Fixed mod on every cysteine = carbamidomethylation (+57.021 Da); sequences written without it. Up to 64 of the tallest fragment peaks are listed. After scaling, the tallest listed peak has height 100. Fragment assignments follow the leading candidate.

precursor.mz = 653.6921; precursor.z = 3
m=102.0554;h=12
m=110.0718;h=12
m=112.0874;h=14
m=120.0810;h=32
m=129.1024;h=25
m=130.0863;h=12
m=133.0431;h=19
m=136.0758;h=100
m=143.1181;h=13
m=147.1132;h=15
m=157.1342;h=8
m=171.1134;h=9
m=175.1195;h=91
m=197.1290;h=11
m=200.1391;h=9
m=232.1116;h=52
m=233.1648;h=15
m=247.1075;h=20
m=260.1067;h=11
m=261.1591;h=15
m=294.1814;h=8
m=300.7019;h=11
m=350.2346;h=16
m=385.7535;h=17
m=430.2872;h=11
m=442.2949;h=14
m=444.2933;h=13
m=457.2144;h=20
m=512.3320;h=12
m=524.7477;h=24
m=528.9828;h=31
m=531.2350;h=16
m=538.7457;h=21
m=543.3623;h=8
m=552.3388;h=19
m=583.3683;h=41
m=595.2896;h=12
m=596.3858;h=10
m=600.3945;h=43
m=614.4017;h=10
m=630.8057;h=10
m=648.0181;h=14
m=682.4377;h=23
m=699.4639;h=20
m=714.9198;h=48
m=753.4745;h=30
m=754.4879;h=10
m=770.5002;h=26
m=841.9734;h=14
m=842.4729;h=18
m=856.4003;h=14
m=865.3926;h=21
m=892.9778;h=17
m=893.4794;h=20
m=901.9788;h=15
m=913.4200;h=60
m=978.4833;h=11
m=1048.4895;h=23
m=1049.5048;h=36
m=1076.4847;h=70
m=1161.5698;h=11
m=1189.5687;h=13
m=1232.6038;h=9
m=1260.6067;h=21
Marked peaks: 102.0554 -> imm E, 112.0874 -> imm R-NH3, 133.0431 -> a1+, 136.0758 -> imm Y, 143.1181 -> AV-CO internal, 171.1134 -> AV internal, 175.1195 -> y1+, 197.1290 -> PV internal, 232.1116 -> a2+, 260.1067 -> b2+, 300.7019 -> y5++, 350.2346 -> y6++, 385.7535 -> y7++, 430.2872 -> y3+, 442.2949 -> y8++, 457.2144 -> b8++, 512.3320 -> y4-NH3+, 528.9828 -> y14+++, 531.2350 -> b4+, 538.7457 -> b9++, 552.3388 -> y10++, 583.3683 -> y5-NH3+, 595.2896 -> b10++, 600.3945 -> y5+, 630.8057 -> b11++, 648.0181 -> prec-NH3+++, 682.4377 -> y6-NH3+, 699.4639 -> y6+, 714.9198 -> y13++, 753.4745 -> y7-NH3+, 770.5002 -> y7+, 841.9734 -> y15-NH3++, 842.4729 -> y15-NH3++ M+1, 856.4003 -> b7+, 892.9778 -> b16++, 893.4794 -> b16++ M+1, 913.4200 -> b8+, 1048.4895 -> a9+, 1076.4847 -> b9+, 1161.5698 -> a10+, 1189.5687 -> b10+, 1232.6038 -> a11+, 1260.6067 -> b11+
Proposed peptide: CVDRPVEGYLAVAVVRR, probability 0.99
Chemical formula: C85H143N27O24S; Precursor mass error: +1.3 ppm; Backbone bonds with an ion: 11 of 16; Protein: Lactotransferrin (LTF, P02788); Observed mass: 1958.054 Da; Residues the ladder does not order: C1-V2, P5-E7, A13-V14, V15-R16

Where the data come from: Species: Homo sapiens. Sample conditions: material: ejaculated spermatozoa. Peptides were fragmented with HCD.